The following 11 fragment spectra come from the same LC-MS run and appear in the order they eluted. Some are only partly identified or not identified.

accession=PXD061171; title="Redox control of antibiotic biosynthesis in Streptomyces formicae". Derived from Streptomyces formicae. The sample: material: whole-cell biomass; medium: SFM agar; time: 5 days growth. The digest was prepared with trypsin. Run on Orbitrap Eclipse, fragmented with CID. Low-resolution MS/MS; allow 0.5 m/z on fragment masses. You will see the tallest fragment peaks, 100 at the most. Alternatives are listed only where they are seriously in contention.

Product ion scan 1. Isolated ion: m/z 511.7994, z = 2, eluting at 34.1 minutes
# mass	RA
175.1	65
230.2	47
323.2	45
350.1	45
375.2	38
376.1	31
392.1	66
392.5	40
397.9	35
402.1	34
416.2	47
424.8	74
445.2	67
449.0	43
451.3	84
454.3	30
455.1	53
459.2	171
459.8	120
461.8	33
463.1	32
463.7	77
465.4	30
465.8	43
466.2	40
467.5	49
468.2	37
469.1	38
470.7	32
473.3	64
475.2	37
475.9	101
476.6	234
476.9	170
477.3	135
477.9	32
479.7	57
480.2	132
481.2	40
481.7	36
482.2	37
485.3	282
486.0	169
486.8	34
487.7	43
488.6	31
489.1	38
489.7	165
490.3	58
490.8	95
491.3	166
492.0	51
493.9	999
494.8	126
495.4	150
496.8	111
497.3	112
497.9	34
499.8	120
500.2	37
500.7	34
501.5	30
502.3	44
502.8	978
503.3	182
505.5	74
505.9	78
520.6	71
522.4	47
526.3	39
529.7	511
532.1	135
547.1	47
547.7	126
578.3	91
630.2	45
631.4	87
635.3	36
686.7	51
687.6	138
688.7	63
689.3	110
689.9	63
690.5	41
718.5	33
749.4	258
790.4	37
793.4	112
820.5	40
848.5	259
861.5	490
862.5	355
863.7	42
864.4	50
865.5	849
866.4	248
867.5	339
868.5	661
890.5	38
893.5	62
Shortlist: {"(tmtpro)-SVSGNVR": "fair"}
Measured neutral mass: 1021.584 Da
Fragment ions: y1 (175.1); b1 (392.1); y4 (445.2); b2-H2O (473.3); b2 (491.3); precursor-H2O 2+ (502.8); y5 (532.1); b3 (578.3); y6 (631.4); b4 (635.3); b5 (749.4); b6 (848.5)

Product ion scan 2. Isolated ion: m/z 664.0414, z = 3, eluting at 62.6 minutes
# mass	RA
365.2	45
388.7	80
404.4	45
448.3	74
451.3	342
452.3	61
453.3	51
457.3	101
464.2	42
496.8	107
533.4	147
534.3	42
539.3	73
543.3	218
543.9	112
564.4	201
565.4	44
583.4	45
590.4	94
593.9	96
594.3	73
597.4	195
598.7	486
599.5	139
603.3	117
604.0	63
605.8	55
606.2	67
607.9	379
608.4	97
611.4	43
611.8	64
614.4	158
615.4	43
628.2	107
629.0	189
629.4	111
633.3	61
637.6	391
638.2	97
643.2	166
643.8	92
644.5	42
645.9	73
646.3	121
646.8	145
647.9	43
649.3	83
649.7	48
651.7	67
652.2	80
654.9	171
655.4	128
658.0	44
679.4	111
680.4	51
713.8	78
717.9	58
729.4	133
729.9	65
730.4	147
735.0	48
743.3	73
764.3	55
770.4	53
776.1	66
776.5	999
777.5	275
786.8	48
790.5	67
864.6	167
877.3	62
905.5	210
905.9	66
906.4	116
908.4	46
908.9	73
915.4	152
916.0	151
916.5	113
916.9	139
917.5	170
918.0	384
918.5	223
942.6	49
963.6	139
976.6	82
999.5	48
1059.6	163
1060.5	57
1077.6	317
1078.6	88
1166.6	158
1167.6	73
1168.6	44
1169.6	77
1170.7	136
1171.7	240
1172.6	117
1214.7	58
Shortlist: {"(tmtpro)-LDTGVDATHPDLK(tmtpro)": "firm"}
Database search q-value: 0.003 | Measured neutral mass: 1989.102 Da
Fragment ions: y1 (451.3); y1 isotope (452.3); y5 2+ (457.3); b2 (533.4); b2 isotope (534.3); b8 2+ (539.3); y7 2+ (543.3); y2 (564.4); y2 isotope (565.4); b9 2+ (607.9); y3 (679.4); y3 isotope (680.4); y11 2+ (729.4); y4 (776.5); y4 isotope (777.5); b5 (790.5); b6 (905.5); b7 (976.6); b8-H2O (1059.6); b8-H2O isotope (1060.5); b8 (1077.6); b8 isotope (1078.6); b9 (1214.7)

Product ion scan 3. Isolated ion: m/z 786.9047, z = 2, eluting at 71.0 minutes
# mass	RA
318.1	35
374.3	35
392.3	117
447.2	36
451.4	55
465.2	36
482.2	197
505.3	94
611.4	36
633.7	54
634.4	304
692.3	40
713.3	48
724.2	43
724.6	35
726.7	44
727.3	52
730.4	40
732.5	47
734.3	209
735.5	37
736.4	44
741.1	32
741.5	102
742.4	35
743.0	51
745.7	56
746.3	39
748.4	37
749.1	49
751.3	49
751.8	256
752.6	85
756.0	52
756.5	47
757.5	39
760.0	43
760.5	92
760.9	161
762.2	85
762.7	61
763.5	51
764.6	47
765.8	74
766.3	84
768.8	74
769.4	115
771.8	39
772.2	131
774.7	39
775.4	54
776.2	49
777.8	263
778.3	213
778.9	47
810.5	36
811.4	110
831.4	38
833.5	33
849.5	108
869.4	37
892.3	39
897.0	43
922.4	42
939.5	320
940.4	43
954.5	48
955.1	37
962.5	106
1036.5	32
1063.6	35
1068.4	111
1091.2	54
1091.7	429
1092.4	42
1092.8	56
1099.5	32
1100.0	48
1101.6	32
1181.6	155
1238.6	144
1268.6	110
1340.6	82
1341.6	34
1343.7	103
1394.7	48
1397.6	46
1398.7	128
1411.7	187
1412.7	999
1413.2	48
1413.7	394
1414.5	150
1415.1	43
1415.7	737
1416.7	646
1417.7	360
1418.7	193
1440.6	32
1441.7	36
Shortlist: {"(tmtpro)-SLEQSLEFC(cam)R": "firm"}
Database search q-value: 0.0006 | Measured neutral mass: 1571.795 Da
Fragment ions: y2-NH3 (318.1); b1 (392.3); y3-NH3 (465.2); y3 (482.2); b2 (505.3); b3 (634.4); precursor-H2O 2+ (777.8); y6 (811.4); b5-H2O (831.4); b5 (849.5); y7-NH3 (922.4); y7 (939.5); y7 isotope (940.4); b6 (962.5); a7 (1063.6); y8 (1068.4); b7 (1091.7); y9 (1181.6); b8 (1238.6); b9 (1398.7)

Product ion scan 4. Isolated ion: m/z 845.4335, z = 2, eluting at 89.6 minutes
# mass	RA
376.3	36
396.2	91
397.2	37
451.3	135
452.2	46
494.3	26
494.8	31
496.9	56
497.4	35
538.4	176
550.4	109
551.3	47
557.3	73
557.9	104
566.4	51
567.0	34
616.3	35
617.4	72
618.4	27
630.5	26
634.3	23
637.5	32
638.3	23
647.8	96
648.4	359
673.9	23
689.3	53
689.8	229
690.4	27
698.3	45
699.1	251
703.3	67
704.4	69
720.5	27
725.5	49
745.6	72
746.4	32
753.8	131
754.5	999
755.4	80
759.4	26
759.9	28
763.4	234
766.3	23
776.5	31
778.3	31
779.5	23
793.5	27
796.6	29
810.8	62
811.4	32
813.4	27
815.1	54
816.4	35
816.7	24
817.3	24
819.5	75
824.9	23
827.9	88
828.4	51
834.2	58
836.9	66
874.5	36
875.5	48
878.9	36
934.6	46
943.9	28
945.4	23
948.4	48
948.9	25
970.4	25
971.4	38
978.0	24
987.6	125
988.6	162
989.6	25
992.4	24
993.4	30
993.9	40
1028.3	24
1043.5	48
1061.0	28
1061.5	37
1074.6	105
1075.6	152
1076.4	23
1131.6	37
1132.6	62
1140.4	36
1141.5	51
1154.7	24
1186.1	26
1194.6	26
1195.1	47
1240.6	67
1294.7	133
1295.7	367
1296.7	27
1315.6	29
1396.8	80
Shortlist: {"(tmtpro)-AAGLQELSGYTEF": "good"}
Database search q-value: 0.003 | Protein's organism: Streptomyces formicae | Measured neutral mass: 1688.852 Da
Fragment ions: b1 (376.3); y3 (396.2); y5 (616.3); b4 (617.4); b4 isotope (618.4); y6 (703.3); b5 (745.6); b5 isotope (746.4); y7 (816.4); b6 (874.5); y8 (945.4); b7 (987.6); b8 (1074.6); b9 (1131.6); b10 (1294.7)

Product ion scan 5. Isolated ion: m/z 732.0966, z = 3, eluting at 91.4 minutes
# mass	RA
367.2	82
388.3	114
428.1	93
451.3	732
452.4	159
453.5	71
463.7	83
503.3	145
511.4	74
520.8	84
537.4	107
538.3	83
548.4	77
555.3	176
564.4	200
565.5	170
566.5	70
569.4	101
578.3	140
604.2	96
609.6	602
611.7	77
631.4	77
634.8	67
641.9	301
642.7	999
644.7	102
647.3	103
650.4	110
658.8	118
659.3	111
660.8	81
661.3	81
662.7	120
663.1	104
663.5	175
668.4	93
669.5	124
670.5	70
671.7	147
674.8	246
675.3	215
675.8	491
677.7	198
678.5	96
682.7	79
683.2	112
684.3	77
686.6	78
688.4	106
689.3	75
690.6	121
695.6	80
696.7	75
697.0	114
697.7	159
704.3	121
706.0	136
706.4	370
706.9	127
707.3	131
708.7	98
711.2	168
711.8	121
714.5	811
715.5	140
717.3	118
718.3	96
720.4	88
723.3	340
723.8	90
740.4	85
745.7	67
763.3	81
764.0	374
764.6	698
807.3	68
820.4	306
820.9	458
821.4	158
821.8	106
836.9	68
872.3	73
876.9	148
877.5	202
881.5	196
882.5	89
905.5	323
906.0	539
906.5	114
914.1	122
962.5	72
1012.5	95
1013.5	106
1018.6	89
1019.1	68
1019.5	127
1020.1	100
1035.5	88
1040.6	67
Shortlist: {"GITIGILDSGIDLGHPALK(tmtpro)": "firm"}
Protein's organism: Streptomyces formicae | Measured neutral mass: 2193.268 Da
Fragment ions: y1 (451.3); y1 isotope (452.4); b6 (555.3); y2 (564.4); y16 3+ (641.9); b7-H2O (650.4); y10 2+ (663.1); b7 (668.4); y17 3+ (675.8); y11 2+ (706.4); y4-H2O (714.5); y4-H2O isotope (715.5); y12 2+ (764.0); y13 2+ (820.9); y14 2+ (876.9); y15 2+ (906.0); b11 (1040.6)

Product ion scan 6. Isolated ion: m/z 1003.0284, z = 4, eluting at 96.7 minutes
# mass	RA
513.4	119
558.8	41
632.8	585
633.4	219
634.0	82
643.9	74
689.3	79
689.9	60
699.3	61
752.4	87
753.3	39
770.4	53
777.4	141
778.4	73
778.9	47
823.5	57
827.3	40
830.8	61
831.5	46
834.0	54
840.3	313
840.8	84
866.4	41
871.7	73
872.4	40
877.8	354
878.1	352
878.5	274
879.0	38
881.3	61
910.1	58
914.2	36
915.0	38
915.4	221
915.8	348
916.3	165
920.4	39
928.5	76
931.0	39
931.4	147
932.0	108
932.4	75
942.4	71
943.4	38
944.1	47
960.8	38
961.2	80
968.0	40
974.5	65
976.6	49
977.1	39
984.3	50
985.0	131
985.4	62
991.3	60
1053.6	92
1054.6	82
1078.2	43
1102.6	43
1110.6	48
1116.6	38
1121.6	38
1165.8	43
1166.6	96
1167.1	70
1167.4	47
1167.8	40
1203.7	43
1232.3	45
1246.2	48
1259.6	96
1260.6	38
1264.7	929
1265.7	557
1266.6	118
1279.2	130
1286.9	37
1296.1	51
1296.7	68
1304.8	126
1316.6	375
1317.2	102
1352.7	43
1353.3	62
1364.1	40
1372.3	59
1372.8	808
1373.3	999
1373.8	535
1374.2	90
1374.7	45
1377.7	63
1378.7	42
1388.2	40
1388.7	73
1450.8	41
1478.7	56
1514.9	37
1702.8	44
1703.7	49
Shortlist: {"(tmtpro)-DFPLPELPK(tmtpro)DTPEDEWLLPGGPEGAGEPAAVR picked at isotope +1": "firm"}
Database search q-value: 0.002 | Protein's organism: Streptomyces formicae | Measured neutral mass: 4008.084 Da (M+1 peak)
Fragment ions: y5 (513.4); y14 2+ (632.8); y7 (699.3); y8-H2O (752.4); y8-H2O isotope (753.3); y8 (770.4); b4 (777.4); b4 isotope (778.4); b11 2+ (931.4); y19 2+ (961.2); y11 (1053.6); y12 (1110.6); b7 (1116.6); b15 2+ (1166.6); b16 2+ (1259.6); y14 (1264.7); y14 isotope (1265.7); b17 2+ (1316.6); b18 2+ (1372.8); y15 (1377.7); y15 isotope (1378.7)

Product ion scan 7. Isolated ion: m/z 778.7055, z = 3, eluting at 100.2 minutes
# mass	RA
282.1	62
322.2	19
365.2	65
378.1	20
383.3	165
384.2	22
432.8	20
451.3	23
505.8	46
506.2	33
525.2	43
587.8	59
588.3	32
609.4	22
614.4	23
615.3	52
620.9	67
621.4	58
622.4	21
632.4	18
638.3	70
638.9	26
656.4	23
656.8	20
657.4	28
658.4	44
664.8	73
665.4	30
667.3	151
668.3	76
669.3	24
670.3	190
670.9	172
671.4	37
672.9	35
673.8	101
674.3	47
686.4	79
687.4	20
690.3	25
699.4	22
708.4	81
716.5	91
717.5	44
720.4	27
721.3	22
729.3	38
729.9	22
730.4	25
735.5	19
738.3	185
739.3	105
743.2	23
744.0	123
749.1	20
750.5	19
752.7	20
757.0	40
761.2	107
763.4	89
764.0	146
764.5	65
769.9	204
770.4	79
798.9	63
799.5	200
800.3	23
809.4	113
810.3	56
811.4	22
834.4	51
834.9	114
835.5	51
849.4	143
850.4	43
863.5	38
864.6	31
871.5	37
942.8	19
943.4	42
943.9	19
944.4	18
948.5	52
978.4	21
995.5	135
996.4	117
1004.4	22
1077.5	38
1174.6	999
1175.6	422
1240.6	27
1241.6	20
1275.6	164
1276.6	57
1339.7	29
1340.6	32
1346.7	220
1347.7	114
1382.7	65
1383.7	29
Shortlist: {"(tmtpro)-SPNIFFDDVWAAN(deam)DDFR": "fair"}
Measured neutral mass: 2333.095 Da
Fragment ions: b8 2+ (620.9); y5 (667.3); y5 isotope (668.3); b9 2+ (670.3); b4 (716.5); b4 isotope (717.5); y6 (738.3); y6 isotope (739.3); b10 2+ (763.4); b11 2+ (798.9); y7 (809.4); y7 isotope (810.3); b12 2+ (834.9); b5 (863.5); y8 (995.5); b8 (1240.6); b8 isotope (1241.6); b9 (1339.7)

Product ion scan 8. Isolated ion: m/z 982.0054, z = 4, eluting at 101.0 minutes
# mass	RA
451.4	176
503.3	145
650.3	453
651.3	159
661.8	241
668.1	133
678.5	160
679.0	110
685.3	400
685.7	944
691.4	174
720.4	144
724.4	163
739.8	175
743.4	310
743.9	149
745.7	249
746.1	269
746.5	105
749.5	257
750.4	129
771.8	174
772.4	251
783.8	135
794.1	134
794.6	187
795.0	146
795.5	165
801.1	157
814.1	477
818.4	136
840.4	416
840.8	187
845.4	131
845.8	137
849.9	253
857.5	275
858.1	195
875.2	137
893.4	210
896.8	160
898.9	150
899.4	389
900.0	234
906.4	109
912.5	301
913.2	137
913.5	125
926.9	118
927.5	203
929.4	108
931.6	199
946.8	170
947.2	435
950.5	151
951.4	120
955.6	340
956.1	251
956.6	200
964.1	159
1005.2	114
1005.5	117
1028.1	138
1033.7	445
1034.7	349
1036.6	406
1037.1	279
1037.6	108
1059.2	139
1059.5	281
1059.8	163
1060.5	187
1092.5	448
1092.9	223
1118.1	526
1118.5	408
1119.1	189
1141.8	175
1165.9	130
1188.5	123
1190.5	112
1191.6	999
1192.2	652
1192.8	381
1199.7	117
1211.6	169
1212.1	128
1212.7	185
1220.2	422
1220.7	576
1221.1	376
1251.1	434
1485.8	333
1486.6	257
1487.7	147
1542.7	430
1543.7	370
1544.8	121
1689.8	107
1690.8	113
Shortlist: {"(tmtpro)-K(tmtpro)AEAYLASTGIADTAYFGPEAEFYVFDNVR picked at isotope +1": "firm"}
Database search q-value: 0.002 | Protein's organism: Streptomyces formicae | Measured neutral mass: 3923.992 Da (M+1 peak)
Fragment ions: y4 (503.3); y5 (650.3); y5 isotope (651.3); b7 2+ (678.5); y12 2+ (743.4); y6 (749.5); y6 isotope (750.4); b10 2+ (801.1); b11 2+ (857.5); y7 (912.5); y15 2+ (926.9); b13 2+ (950.5); b15 2+ (1036.6); y8 (1059.5); b16 2+ (1118.1); y9 (1188.5); b18 2+ (1220.7); y12 (1485.8); y12 isotope (1486.6); y13 (1542.7); y13 isotope (1543.7); y14 (1689.8); y14 isotope (1690.8)

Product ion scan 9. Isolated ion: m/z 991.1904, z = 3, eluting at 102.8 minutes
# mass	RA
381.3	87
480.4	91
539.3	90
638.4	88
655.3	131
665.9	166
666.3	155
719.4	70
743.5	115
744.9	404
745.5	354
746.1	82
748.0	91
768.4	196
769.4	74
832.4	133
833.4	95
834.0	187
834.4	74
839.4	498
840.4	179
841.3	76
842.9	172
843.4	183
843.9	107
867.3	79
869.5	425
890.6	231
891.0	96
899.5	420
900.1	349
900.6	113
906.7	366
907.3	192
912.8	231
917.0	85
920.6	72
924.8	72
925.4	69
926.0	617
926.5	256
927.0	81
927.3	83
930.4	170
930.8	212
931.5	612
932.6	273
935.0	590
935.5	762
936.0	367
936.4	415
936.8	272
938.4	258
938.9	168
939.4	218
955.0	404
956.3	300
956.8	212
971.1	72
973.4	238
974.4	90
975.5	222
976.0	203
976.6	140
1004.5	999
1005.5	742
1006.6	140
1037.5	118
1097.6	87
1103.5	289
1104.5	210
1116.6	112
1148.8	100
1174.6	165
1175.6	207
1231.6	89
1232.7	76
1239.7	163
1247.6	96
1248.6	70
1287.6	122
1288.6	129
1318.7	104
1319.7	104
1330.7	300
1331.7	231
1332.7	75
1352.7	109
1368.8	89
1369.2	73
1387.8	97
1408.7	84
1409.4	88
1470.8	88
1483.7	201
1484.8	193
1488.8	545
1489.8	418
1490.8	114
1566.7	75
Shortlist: {"(tmtpro)-EGIDLVGQDVGTPVIAVPGADGEQIAF": "firm"}
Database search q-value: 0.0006 | Protein's organism: Streptomyces formicae | Measured neutral mass: 2970.549 Da
Fragment ions: b4 (719.4); b12 2+ (744.9); b5 (832.4); b14-H2O 2+ (834.0); b14 2+ (842.9); b15-H2O 2+ (890.6); b15 2+ (899.5); b16-H2O 2+ (926.0); b6 (931.5); b6 isotope (932.6); b16 2+ (935.5); b17-H2O 2+ (975.5); y10 (1004.5); y10 isotope (1005.5); y11 (1103.5); y11 isotope (1104.5); b8 (1116.6); y12 (1174.6); b9 (1231.6); b9 isotope (1232.7); b23 2+ (1247.6); y13 (1287.6); b10 (1330.7); b10 isotope (1331.7); b11 (1387.8); y15 (1483.7); y15 isotope (1484.8); b12 (1488.8); b12 isotope (1489.8)

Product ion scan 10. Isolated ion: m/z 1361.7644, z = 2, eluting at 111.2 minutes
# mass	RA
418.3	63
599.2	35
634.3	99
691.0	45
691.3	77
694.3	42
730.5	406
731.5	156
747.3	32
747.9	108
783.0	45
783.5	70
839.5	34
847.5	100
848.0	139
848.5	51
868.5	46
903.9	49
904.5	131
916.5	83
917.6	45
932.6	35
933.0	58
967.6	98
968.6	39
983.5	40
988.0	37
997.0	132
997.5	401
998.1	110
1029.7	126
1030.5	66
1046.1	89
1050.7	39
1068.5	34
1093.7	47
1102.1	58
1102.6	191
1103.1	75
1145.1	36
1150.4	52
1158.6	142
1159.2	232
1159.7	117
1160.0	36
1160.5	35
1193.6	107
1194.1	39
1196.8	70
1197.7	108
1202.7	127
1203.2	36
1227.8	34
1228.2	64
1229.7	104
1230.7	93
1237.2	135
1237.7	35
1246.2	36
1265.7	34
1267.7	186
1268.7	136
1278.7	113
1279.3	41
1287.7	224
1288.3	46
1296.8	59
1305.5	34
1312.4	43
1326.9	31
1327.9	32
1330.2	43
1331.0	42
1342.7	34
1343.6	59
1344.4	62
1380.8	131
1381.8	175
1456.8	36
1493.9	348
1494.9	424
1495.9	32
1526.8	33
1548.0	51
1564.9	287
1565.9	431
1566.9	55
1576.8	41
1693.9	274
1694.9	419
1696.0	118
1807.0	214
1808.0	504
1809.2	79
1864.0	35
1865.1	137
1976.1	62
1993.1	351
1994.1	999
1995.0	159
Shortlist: {"(tmtpro)-IPDHTVTQALLAELGEPLLSSTL": "firm"}
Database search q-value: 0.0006 | Protein's organism: Streptomyces formicae | Measured neutral mass: 2721.514 Da
Fragment ions: b1 (418.3); y7 (730.5); y7 isotope (731.5); b13 2+ (847.5); b5 (868.5); y9 (916.5); y9 isotope (917.6); b6 (967.6); b6 isotope (968.6); b16 2+ (997.5); y10 (1029.7); y10 isotope (1030.5); b7-H2O (1050.7); b7 (1068.5); y11 (1158.6); b8 (1196.8); y12 (1229.7); y12 isotope (1230.7); b9 (1267.7); b9 isotope (1268.7); y13 (1342.7); b10 (1380.8); b11 (1493.9); y15 (1526.8); b12-NH3 (1548.0); b12 (1564.9); b13 (1693.9); b14 (1807.0); b15 (1864.0); b16-NH3 (1976.1); b16 (1993.1)

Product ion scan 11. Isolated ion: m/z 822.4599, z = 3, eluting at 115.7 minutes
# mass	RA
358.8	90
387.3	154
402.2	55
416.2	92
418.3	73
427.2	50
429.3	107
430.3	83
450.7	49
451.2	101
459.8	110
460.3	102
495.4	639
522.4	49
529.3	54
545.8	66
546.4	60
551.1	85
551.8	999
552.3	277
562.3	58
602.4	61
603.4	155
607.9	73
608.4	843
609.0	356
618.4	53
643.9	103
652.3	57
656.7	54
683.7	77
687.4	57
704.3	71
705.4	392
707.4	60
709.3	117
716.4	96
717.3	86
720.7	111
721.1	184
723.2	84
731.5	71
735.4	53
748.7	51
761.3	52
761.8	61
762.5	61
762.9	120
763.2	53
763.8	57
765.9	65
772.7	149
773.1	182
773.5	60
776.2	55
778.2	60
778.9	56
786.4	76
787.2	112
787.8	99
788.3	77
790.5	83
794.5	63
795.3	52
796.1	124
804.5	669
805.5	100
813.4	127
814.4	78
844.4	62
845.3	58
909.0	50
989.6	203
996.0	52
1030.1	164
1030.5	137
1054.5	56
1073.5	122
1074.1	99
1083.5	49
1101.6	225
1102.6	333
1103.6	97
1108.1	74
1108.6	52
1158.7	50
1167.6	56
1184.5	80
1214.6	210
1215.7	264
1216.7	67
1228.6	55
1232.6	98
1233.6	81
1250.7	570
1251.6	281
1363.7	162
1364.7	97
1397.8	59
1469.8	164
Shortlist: {"(tmtpro)-GALGLSDAILPVYLEEISSTL": "good"}
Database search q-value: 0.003 | Protein's organism: Streptomyces formicae | Measured neutral mass: 2464.358 Da
Fragment ions: b5 2+ (358.8); b7 2+ (459.8); b8 2+ (495.4); b3 (546.4); b9 2+ (551.8); b4 (603.4); b10 2+ (608.4); b5 (716.4); b15 2+ (909.0); b8 (989.6); b17 2+ (1030.1); y9 (1054.5); b18 2+ (1073.5); b9 (1102.6); b9 isotope (1103.6); b19-H2O 2+ (1108.1); b20 2+ (1167.6); b10 (1215.7); b10 isotope (1216.7); y11-H2O (1232.6); y11-H2O isotope (1233.6); y11 (1250.7); y11 isotope (1251.6); y12 (1363.7); y12 isotope (1364.7)